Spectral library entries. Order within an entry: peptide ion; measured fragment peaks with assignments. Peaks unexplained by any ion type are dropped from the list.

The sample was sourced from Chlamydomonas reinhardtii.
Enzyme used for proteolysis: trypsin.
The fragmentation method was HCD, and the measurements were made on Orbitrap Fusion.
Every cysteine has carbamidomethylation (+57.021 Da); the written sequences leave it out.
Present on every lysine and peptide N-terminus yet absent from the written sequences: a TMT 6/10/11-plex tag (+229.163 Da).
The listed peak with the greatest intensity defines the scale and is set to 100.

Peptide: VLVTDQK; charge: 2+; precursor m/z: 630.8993
230.171 [100] [intact tag] 301.245 [27] [a1] 329.239 [56] [b1] 376.276 [31] [y1] 442.322 [45] [b2]
504.335 [71] [y2] 541.392 [32] [b3] 619.364 [19] [y3] 621.890 [14] [precursor-18^2] 642.442 [13] [b4]
720.411 [46] [y4] 757.467 [71] [b5] 819.479 [39] [y5] 932.563 [70] [y6]
Certainty: 99%

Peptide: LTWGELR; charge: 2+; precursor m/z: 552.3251
112.087 [2] [immonium R-17] 158.093 [8] [y1-17] 175.119 [32] [y1] 230.171 [22] [intact tag] 271.177 [10] [y2-17]
288.203 [68] [y2] 315.260 [8] [a1] 343.255 [15] [b1] 444.302 [13] [b2] 474.268 [3] [y4]
543.319 [9] [precursor-18^2] 602.388 [4] [a3] 630.382 [9] [b3] 660.347 [7] [y5] 687.404 [20] [b4]
761.395 [28] [y6] 788.451 [21] [a5] 816.447 [100] [b5] 901.534 [4] [a6] 929.528 [15] [b6]
Certainty: 99%

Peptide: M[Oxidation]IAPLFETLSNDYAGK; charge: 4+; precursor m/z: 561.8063
120.081 [29] [immonium F] 136.076 [51] [immonium Y] 230.170 [8] [intact tag] 277.119 [8] [internal-FE] 317.109 [9] [internal-SND]
376.276 [17] [y1] 377.209 [6] [b1] 433.298 [100] [y2] 490.289 [21] [b2] 497.329 [6] [b3-64]
504.335 [84] [y3] 667.399 [16] [y4] 707.465 [9] [b5-64] 743.472 [4] [a5] 771.466 [60] [b5]
782.425 [8] [y5] 896.469 [4] [y6] 918.537 [16] [b6] 983.512 [9] [y7] 1047.581 [7] [b7]
1130.608 [7] [b8-18] 1148.623 [6] [b8]
Certainty: 99%

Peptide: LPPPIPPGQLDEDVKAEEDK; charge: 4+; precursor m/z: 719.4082
195.113 [3] [internal-PP] 230.171 [7] [intact tag] 343.255 [15] [b1] 376.277 [12] [y1] 405.251 [21] [internal-PPPI]
440.308 [6] [b2] 491.306 [3] [y2] 620.349 [3] [y3] 638.883 [10] [y7^2] 677.695 [10] [y14^3]
696.391 [3] [y8^2] 710.046 [100] [y15^3] 747.498 [38] [b5] 760.913 [7] [y9^2] 818.428 [8] [y10^2]
874.973 [8] [y11^2] 967.516 [12] [y13^2] 1007.515 [2] [y14-17^2] 1016.038 [24] [y14^2] 1064.566 [17] [y15^2]
Certainty: 99%

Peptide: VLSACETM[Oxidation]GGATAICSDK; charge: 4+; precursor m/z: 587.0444
133.043 [32] [immonium C(cam)] 230.171 [25] [intact tag] 369.688 [14] [y4^2] 376.276 [50] [y1] 442.324 [10] [b2]
491.304 [38] [y2] 529.357 [16] [b3] 578.336 [100] [y3] 600.396 [30] [b4] 738.366 [76] [y4]
760.429 [24] [b5] 851.447 [10] [y5] 889.466 [32] [b6] 990.516 [22] [b7] 1137.544 [11] [b8]
Certainty: 99%